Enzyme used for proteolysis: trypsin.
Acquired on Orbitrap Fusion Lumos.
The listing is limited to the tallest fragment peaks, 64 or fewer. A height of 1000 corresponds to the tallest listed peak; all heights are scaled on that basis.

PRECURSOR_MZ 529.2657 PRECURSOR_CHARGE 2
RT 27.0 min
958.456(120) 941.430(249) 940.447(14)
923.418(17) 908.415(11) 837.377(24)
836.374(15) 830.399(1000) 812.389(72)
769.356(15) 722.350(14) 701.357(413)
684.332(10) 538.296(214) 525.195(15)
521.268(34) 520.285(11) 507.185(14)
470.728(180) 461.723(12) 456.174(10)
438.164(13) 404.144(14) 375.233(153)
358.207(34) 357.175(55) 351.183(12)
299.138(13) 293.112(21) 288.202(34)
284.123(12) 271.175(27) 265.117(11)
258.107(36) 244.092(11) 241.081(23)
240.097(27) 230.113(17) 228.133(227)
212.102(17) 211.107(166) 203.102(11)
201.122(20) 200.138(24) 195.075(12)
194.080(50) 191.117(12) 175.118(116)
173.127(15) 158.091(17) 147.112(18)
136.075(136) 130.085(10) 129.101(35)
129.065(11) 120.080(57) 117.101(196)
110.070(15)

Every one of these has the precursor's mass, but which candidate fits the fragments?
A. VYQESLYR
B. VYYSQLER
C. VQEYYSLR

Candidate C, VQEYYSLR. Matched b and y ions per candidate: 3 for A, 2 for B and 10 for C.

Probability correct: 99%
Assigned peaks: 175.118 is y1+ | 288.202 is y2+ | 375.233 is y3+ | 538.296 is y4+ | 701.357 is y5+ | 351.183 is y5++ | 830.399 is y6+ | 958.456 is y7+ | 228.133 is b2+ | 357.175 is b3+ | 158.091 is y1-NH3+ | 271.175 is y2-NH3+ | 358.207 is y3-NH3+ | 520.285 is y4-H2O+ | 521.268 is y4-NH3+ | 684.332 is y5-NH3+ | 812.389 is y6-H2O+ | 940.447 is y7-H2O+ | 941.430 is y7-NH3+ | 470.728 is y7-H2O++ | 211.107 is b2-NH3+ | 200.138 is a2+ | 173.127 is internal SL-CO | 201.122 is internal SL | 230.113 is internal QE-CO | 240.097 is internal QE-H2O | 258.107 is internal QE | 265.117 is internal EY-CO | 293.112 is internal EY | 438.164 is internal EYY-H2O | 456.174 is internal EYY | 136.075 is imm(Y)